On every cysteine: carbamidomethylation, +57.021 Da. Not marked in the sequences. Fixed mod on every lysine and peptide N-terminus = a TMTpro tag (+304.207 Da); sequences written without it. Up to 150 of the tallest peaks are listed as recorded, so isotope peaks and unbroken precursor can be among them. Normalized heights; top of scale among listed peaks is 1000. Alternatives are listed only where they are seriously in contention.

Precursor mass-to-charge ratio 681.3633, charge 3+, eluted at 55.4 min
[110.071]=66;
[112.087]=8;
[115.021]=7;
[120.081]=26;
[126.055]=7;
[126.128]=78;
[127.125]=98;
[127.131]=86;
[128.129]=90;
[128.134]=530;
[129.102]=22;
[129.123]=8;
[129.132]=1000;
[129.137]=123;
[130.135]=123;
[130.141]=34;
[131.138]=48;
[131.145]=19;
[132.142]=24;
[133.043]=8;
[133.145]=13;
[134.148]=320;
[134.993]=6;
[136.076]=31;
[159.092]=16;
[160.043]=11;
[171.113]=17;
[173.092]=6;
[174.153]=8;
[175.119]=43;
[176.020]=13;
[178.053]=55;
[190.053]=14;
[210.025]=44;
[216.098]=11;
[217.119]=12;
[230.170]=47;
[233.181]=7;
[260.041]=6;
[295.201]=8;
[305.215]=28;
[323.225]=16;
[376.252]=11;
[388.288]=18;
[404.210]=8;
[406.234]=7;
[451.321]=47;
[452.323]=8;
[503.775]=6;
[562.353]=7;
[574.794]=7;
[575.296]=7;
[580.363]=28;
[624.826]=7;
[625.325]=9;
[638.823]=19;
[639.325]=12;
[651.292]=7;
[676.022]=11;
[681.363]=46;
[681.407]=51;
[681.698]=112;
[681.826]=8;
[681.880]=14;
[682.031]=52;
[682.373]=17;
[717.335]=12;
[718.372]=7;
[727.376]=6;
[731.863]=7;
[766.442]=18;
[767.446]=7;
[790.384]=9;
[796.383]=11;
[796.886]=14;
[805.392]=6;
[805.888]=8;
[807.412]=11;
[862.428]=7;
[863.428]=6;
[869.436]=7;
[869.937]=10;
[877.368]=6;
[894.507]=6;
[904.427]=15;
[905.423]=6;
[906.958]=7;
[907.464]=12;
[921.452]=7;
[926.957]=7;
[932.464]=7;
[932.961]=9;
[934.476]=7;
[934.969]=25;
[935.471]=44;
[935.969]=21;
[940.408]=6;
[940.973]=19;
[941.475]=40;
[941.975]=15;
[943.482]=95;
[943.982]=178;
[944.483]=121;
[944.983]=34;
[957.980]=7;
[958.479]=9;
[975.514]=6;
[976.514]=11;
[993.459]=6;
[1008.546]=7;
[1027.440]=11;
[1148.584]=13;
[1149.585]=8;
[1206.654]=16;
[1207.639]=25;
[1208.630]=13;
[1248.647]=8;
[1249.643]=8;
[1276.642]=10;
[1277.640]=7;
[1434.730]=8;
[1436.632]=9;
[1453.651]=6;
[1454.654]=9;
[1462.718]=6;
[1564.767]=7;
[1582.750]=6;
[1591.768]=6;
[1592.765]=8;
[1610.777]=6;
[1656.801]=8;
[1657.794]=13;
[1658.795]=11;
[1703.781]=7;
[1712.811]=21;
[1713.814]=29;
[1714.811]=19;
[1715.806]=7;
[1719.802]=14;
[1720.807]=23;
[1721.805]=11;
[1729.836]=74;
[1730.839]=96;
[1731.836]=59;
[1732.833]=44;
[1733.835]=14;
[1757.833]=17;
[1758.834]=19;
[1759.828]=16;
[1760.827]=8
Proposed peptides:
1. ACRDNLNQWEK (prob. 90%)
Mods: only the fixed ones
Theoretical neutral mass: 2041.0660 Da
Precursor mass error: +1.0 ppm
Bond coverage: 8 of 10
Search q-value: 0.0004
Precursor neutral mass: 2041.068 Da
Peak annotations: 112.087 [immonium R-NH3], 126.128 [reporter], 127.125 [reporter], 127.131 [reporter], 128.129 [reporter], 128.134 [reporter], 129.132 [reporter], 129.137 [reporter], 130.135 [reporter], 130.141 [reporter], 131.138 [reporter], 131.145 [reporter], 132.142 [reporter], 133.043 [immonium C(cam)], 133.145 [reporter], 134.148 [reporter], 159.092 [immonium W], 305.215 [tag ion], 376.252 [b1], 404.210 [b4^2+], 451.321 [y1], 452.323 [y1 13C], 562.353 [y2-H2O], 574.794 [b7^2+], 575.296 [b7^2+ 13C], 580.363 [y2], 638.823 [b8^2+], 639.325 [b8^2+ 13C], 681.363 [parent^3+], 731.863 [b9^2+], 766.442 [y3], 767.446 [y3 13C], 790.384 [b4-NH3], 796.383 [b10^2+], 796.886 [b10^2+ 13C], 807.412 [b4], 894.507 [y4], 904.427 [b5-NH3], 905.423 [b5-NH3 13C], 921.452 [b5], 1008.546 [y5], 1148.584 [b7], 1149.585 [b7 13C], 1248.647 [a8], 1249.643 [a8 13C], 1276.642 [b8], 1277.640 [b8 13C], 1434.730 [a9], 1462.718 [b9], 1591.768 [b10], 1592.765 [b10 13C]

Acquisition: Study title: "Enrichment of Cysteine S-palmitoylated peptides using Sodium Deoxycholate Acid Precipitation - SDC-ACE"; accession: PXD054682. Organisms in this study: Acyrthosiphon pisum and Mus musculus. The study introduces SDC-ACE, an enrichment method for S-palmitoylated peptides based on their co-precipitation with sodium deoxycholate under acidic conditions. It is applied to mouse brain, to six mouse tissues compared by TMTpro labelling, and to brains of diabetic db/db mice versus wild type. Digestion protease: trypsin. Peptide fragmentation: HCD.